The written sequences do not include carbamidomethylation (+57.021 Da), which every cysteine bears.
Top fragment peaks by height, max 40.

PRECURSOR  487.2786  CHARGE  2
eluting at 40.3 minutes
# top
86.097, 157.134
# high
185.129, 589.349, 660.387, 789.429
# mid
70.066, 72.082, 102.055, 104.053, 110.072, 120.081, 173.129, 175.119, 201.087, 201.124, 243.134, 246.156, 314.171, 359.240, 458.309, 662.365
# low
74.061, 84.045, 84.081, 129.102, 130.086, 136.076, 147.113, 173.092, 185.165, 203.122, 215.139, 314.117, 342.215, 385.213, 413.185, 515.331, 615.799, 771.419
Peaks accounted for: 175.119 is y1, 246.156 is y2, 359.240 is y3, 458.309 is y4, 589.349 is y5, 660.387 is y6, 789.429 is y7, 185.129 is b2, 314.171 is b3, 342.215 is y3-NH3, 771.419 is y7-H2O, 157.134 is a2, 173.092 is internal EA-CO, 201.087 is internal EA, 215.139 is internal LE-CO, 243.134 is internal LE, 72.082 is imm. V, 84.045 is imm. E-H2O, 86.097 is imm. L/I, 102.055 is imm. E, 104.053 is imm. M
Peptide candidates: {"ALEAMVLAR": 0.99}
Modifications: none | Precursor error: +0.0 ppm | Intensity explained: 85% | Bonds covered: 7 of 8 | Precursor neutral mass: 972.543 Da | Order not fixed by the main ion series: A1-L2

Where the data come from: The analysed material came from Cupriavidus necator H16. Experimental condition: strain: H16 (DSM 428); genome: GCA_000009285.2; material: whole cells; setting: chemostat steady state; medium: minimal medium, ammonium limitation (fructose carbon source); dilution rate: 0.25 per hour. Protein cleavage by trypsin. Spectra were recorded on Q Exactive HF using HCD fragmentation.